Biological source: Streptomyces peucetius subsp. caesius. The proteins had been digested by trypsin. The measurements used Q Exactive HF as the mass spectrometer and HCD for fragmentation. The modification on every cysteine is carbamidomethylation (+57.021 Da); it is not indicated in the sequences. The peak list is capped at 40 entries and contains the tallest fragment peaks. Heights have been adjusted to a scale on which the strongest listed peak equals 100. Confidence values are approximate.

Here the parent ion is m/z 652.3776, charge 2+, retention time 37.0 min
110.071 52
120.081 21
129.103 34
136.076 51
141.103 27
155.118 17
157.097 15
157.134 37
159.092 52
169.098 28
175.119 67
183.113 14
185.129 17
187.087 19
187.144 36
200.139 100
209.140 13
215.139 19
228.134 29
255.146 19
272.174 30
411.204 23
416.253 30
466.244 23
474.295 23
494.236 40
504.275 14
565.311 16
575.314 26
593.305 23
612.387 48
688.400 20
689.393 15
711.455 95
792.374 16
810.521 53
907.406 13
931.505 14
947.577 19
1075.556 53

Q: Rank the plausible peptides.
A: VGAEHVVGVALPR
Est. probability: 99%

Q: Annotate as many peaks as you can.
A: 110.071 [imm. H]; 129.103 [a2]; 157.097 [b2]; 157.134 [internal AL-CO]; 175.119 [y1]; 185.129 [internal AL]; 200.139 [a3]; 228.134 [b3]; 255.146 [y2-NH3]; 272.174 [y2]; 466.244 [a5]; 474.295 [y9++]; 494.236 [b5]; 565.311 [a6]; 593.305 [b6]; 612.387 [y6]; 711.455 [y7]; 810.521 [y8]; 947.577 [y9]

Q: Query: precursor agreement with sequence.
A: The m/z calculates to 652.3777, so the error is -0.1 ppm.